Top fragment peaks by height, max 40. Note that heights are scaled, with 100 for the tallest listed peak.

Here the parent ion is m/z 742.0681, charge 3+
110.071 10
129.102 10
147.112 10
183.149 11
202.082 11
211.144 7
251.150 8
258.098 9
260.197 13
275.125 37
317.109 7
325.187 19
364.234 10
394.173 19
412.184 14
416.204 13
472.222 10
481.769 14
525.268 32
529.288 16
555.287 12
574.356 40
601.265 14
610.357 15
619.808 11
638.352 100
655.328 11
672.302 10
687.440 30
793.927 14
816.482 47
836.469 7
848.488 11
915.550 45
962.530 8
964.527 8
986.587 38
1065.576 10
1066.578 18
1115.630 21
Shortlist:
1) HHHLIPLNM[Oxidation]EAVEIGGSIIK, very high, 99%
PTMs: oxidation on M9 | Formula: C99H162N28O28S | Mass error: -0.4 ppm | Matched intensity: 88% | Backbone bonds with an ion: 14 of 19 | Measured neutral mass: 2223.182 Da
Fragment annotation:
  638.352 b(5)
  816.482 y(8)
  915.550 y(9)
  574.356 y(6)
  986.587 y(10)
  275.125 b(2)
  525.268 b(4)
  687.440 y(7)
  1115.630 y(11)
  325.187 PLN internal
  394.173 b(3)-H2O
  610.357 a(5)
  481.769 b(8)(2+)
  412.184 b(3)
  793.927 y(15)(2+)
  601.265 PLNM[Oxidation]E internal
  260.197 y(2)
  555.287 b(9)(2+)
  183.149 IP-CO internal
  202.082 GGS internal
  655.328 b(11)(2+)
  619.808 b(10)(2+)
  848.488 b(7)
  129.102 y(1)-H2O
  147.112 y(1)
  472.222 PLNM[Oxidation] internal
  110.071 Imm-H
  364.234 HLI internal
  672.302 PLNM[Oxidation]EA internal
  962.530 b(8)
  251.150 HL internal
  211.144 IP internal

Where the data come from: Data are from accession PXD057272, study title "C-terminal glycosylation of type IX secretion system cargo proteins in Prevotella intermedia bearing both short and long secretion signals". Species sampled: Prevotella intermedia ATCC 25611 = DSM 20706. Sample details: strain: ATCC 25611; medium: brain-heart infusion and tryptic soy broth with hemin, vitamin K and cysteine; time: 24 h growth. enzyme=trypsin. Note that the instrument was Orbitrap Fusion Lumos.